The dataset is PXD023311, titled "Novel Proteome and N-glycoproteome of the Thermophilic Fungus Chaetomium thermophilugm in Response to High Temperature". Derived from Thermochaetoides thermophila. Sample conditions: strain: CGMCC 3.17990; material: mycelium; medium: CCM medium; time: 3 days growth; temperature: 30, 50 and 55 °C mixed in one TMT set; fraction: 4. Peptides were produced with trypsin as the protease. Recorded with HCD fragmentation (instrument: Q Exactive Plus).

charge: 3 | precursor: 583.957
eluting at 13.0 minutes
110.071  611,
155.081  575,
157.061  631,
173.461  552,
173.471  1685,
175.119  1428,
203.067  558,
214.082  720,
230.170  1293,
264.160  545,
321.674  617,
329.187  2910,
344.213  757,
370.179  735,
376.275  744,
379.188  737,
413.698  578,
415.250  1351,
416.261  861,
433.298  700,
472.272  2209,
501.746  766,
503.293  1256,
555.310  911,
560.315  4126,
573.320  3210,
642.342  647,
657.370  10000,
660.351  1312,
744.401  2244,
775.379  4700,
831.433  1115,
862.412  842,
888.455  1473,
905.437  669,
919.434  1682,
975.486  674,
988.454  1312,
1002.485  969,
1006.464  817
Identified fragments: 175.119: y1, 416.261: y4, 503.293: y5, 560.315: y6, 657.370: y7, 329.187: y7²⁺, 744.401: y8, 831.433: y9, 888.455: y10, 975.486: y11, 344.213: b1, 415.250: b2, 472.272: b3, 573.320: b4, 660.351: b5, 775.379: b6, 862.412: b7, 919.434: b8, 1006.464: b9, 555.310: b4-H2O, 642.342: b5-H2O, 988.454: b9-H2O, 155.081: internal PG, 203.067: internal SD, 230.170: cleaved tag
What it could be:
1. [TMT6plex]-NAGTSDSGSSPGSGALR - very high
Matched intensity: 81%
Bond coverage: 14 of 16
Organism: Chaetomium thermophilum
Observed mass: 1748.849 Da
Order not fixed by the main ion series: G14-L16